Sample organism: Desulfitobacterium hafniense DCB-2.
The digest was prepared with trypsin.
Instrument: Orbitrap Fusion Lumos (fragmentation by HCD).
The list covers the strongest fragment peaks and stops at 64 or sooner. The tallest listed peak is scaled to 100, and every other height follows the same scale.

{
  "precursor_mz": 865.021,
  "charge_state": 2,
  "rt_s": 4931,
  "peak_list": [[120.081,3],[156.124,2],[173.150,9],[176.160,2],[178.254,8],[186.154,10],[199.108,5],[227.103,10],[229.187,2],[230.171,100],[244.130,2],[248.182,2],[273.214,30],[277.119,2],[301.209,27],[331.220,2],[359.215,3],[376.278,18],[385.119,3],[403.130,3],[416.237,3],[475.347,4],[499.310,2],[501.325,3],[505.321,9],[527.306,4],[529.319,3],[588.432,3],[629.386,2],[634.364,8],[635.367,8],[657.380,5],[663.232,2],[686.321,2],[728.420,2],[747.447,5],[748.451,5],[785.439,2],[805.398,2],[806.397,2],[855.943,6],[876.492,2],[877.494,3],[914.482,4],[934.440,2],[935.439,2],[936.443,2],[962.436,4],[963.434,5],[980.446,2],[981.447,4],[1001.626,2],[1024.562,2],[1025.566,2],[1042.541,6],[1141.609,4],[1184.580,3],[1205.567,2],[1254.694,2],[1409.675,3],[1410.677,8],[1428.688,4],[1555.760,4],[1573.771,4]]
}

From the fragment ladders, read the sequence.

The 2+ precursor at m/z 865.021 corresponds to a neutral mass of 1728.027 Da.

Beginning at water plus a proton (19.018), read the y ions from the C-terminus:
y1 376.278: +357.260 = K(+229.16)
y2 475.347: +99.069 = V
y3 588.432: +113.085 = L/I
y? 1001.626: +413.194 = a gap (residues unknown)
The whole peptide (MH+) lies 727.41 above the last y ion, matching a gap (residues unknown)

Start at 1.007 (a proton) and follow the b series from the N-terminus:
b1 359.215: +358.208 = E with the terminal +229.16
b2 416.237: +57.022 = G
b3 529.319: +113.082 = L/I
b4 657.380: +128.061 = Q
b5 728.420: +71.040 = A
b6 785.439: +57.019 = G
b7 914.482: +129.043 = E
b8 1042.541: +128.059 = Q
b9 1141.609: +99.068 = V
b10 1254.694: +113.085 = L/I
Interval from the last b ion to the full peptide (MH+ less H2O): 456.33 = a gap (could be K(+229.16) + V, in either order)

With a calculated mass of 1728.019 Da, (tmt)-EGLQAGEQVIVK(tmt) is the matched peptide. The steps do not tell L from I, so the letters chosen there are not shown by the ladders.

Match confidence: near certain
Peak labels: 376.278 is y1, 475.347 is y2, 588.432 is y3, 1001.626 is y7, 359.215 is b1, 416.237 is b2, 529.319 is b3, 657.380 is b4, 728.420 is b5, 785.439 is b6, 914.482 is b7, 1042.541 is b8, 1141.609 is b9, 1254.694 is b10, 331.220 is a1, 501.325 is a3, 629.386 is a4, 230.171 is intact tag